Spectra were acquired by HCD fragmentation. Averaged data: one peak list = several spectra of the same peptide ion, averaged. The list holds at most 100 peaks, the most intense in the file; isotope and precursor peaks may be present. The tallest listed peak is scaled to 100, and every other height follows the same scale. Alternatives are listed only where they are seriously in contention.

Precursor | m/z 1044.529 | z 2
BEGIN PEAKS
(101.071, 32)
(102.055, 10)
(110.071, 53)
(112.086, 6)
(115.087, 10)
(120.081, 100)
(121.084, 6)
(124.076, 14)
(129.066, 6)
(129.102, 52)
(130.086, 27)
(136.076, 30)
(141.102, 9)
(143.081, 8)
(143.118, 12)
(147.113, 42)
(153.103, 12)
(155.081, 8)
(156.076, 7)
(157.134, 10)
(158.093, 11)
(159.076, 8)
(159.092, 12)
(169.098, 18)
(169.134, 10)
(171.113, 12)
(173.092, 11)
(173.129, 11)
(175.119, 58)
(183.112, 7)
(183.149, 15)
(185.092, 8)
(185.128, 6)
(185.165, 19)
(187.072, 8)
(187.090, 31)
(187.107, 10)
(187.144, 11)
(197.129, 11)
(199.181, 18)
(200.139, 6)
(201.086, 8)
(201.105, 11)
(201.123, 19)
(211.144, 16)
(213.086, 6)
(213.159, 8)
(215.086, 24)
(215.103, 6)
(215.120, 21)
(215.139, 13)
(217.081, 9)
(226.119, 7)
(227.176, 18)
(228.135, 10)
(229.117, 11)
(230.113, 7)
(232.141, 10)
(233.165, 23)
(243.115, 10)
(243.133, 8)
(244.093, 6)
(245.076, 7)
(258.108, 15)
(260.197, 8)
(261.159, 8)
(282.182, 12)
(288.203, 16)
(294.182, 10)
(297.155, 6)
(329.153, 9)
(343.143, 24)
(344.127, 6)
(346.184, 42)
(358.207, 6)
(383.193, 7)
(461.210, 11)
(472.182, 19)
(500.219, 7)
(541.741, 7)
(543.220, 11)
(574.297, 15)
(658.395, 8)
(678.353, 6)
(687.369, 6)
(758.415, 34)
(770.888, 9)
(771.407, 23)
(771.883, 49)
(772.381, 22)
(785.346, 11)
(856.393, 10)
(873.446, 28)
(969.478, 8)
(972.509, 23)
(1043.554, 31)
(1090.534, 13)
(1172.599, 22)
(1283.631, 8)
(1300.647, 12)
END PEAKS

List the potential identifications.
{"NEKRM(ox)LQEAVDALLDNGR": "99%"}

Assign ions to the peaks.
101.071 [Imm-Q], 102.055 [Imm-E], 112.086 [Imm-R-NH3], 158.093 [y1-NH3+], 175.119 [y1+], 232.141 [y2+], 244.093 [b2+], 329.153 [y3-NH3+], 346.184 [y3+], 461.210 [y4+], 574.297 [y5+], 758.415 [y7+], 771.883 [y14-H2O++], 772.381 [y14-H2O++ isotope], 873.446 [y8+], 972.509 [y9+], 1172.599 [y11+], 1283.631 [y12-NH3+], 1300.647 [y12+]

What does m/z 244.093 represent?
The ion b2+ gives the peak at m/z 244.093; it corresponds to the first 2 residues (NE), charge 1+.

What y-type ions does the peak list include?
y1, y2, y3, y4, y5, y7, y8, y9, y11 and y12.